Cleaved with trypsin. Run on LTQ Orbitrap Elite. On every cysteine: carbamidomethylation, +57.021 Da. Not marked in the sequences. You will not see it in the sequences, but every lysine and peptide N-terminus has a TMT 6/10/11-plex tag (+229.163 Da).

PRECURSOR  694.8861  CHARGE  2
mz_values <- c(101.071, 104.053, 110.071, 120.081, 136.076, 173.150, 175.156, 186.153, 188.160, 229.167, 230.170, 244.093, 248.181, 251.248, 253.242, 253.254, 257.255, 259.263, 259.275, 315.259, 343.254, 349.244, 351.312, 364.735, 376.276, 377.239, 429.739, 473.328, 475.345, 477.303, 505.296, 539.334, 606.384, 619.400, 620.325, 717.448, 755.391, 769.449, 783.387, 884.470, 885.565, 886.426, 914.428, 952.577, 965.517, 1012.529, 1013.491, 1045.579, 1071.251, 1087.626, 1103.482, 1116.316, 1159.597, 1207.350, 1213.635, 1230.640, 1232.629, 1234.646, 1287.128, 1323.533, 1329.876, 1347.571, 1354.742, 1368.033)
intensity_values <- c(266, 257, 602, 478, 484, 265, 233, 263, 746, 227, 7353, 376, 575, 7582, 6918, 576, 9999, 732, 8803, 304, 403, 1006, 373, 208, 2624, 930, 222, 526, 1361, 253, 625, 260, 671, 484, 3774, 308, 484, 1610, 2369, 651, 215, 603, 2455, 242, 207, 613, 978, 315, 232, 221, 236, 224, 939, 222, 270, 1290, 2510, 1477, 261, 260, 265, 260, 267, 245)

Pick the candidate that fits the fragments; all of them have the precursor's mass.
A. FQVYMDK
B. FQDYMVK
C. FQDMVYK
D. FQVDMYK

B - FQDYMVK.

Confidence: near certain
Matched peaks: 230.170: tag ion, 620.325: b3, 376.276: y1, 914.428: b5, 783.387: b4, 769.449: y4, 475.345: y2, 349.244: a1, 1013.491: b6, 377.239: b1, 606.384: y3, 884.470: y5, 505.296: b2, 1012.529: y6, 755.391: a4, 136.076: Imm-Y, 120.081: Imm-F, 101.071: Imm-Q, 104.053: Imm-M, 477.303: a2